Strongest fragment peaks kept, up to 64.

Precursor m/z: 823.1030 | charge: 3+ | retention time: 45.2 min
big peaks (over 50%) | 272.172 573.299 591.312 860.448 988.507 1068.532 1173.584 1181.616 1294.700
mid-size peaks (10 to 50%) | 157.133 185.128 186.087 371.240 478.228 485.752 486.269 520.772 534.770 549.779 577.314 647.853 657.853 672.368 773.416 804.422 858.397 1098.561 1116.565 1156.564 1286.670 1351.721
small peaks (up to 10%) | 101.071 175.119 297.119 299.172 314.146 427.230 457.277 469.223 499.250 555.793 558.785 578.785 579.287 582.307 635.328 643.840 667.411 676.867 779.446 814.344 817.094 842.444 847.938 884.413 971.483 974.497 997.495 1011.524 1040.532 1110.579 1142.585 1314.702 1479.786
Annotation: 175.12 = y1, 272.17 = y2, 371.24 = y3, 486.27 = y4, 573.30 = y5, 672.37 = y6, 773.42 = y7, 860.45 = y8, 988.51 = y9, 1116.57 = y10, 558.79 = y10^2, 1173.58 = y11, 1286.67 = y12, 643.84 = y12^2, 185.13 = b2, 858.40 = b8, 478.23 = b9^2, 1068.53 = b10, 534.77 = b10^2, 1181.62 = b11, 591.31 = b11^2, 1294.70 = b12, 647.85 = b12^2, 1351.72 = b13, 1479.79 = b14, 804.42 = b15^2, 847.94 = b16^2, 1098.56 = b21^2, 842.44 = y8-18, 971.48 = y9-17, 485.75 = y9-18^2, 549.78 = y10-18^2, 1156.56 = y11-17, 578.79 = y11-17^2, 635.33 = y12-17^2, 469.22 = b9-18^2, 582.31 = b11-18^2, 157.13 = a2, 1040.53 = a10, 817.09 = precursor-18^3, 186.09 = int(GQ), 299.17 = int(IGQ), 314.15 = int(GQQ), 427.23 = int(IGQQ), 101.07 = imm Q, 579.29 = y11-17^2 13C
Possible sequences:
#1 ALN[Deamidated]GREESPLLIGQQSTVSDVPR | 99%
Modifications: deamidation on N3 | Molecular formula: C104H175N31O38 | Mass error: +6.4 ppm | Bonds covered: 16 of 22 | From protein: Fibronectin (FN1, P02751) | Protein positions: 1521-1543 | Measured neutral mass: 2466.287 Da | Order not shown by the fragments: A1-L2, N3-S8

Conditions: Biological source: Homo sapiens. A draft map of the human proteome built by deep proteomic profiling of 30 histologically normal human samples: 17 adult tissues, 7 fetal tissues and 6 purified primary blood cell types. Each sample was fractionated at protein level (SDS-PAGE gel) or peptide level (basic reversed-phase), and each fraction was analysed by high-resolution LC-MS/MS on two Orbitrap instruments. Experimental condition: clinical group: histologically normal; time: adult; material: lung; extract: basic reversed-phase peptide fractionation; method: basic reversed-phase fractionation, LTQ Orbitrap Velos; fraction: 07. Dissociation method: HCD.